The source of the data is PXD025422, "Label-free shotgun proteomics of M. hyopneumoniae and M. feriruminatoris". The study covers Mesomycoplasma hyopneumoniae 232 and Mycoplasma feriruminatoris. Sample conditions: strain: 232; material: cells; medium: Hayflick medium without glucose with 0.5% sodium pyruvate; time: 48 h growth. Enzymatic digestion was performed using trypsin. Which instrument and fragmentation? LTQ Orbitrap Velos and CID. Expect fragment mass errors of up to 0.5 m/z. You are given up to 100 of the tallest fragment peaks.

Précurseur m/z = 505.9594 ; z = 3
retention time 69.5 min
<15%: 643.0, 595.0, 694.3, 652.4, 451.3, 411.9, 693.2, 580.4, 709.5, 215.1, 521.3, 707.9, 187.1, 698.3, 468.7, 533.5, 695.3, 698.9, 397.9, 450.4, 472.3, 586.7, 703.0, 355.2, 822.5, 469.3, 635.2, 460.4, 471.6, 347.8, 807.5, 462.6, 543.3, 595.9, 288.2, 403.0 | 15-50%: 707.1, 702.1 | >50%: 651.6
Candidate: LTIRPQINEYLR (99%)
Theoretical neutral mass: 1514.8569 Da
Backbone bonds with an ion: 7 of 11
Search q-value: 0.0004
Protein's organism: Mesomycoplasma hyopneumoniae
Observed mass: 1514.856 Da
Specificity: one end was not made by the enzyme
Fragment assignments:
187.1: a2
215.1: b2
411.9: b7²⁺
451.3: y3
533.5: b9²⁺
580.4: y4
595.0: y9²⁺
651.6: y10²⁺
694.3: y5
695.3: y5 isotope
702.1: y11²⁺
709.5: b6